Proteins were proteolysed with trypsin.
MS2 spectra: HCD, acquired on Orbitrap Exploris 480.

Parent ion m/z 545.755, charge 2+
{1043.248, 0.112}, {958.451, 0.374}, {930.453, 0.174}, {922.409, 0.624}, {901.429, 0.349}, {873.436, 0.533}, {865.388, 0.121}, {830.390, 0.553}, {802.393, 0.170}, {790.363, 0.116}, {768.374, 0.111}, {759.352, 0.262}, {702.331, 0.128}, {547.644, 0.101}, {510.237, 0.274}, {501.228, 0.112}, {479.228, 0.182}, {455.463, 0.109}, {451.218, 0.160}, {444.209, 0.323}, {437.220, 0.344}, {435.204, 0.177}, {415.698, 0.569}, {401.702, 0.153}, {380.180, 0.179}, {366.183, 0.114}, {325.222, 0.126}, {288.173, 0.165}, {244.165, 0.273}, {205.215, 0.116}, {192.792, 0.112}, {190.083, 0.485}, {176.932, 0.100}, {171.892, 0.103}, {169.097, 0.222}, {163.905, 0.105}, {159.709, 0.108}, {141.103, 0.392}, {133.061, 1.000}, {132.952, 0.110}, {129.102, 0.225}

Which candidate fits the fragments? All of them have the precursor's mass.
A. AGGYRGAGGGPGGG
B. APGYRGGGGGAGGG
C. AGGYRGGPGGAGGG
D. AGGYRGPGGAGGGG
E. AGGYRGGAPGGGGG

Answer: B

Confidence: 99%
Explained peaks: 133.061 (y2) | 141.103 (a2) | 169.097 (b2) | 190.083 (y3) | 415.698 (b10(2+)) | 451.218 (b11(2+)) | 510.237 (y13(2+)) | 702.331 (y10) | 802.393 (a10) | 830.390 (b10) | 865.388 (y11) | 873.436 (a11) | 901.429 (b11) | 922.409 (y12) | 930.453 (a12) | 958.451 (b12)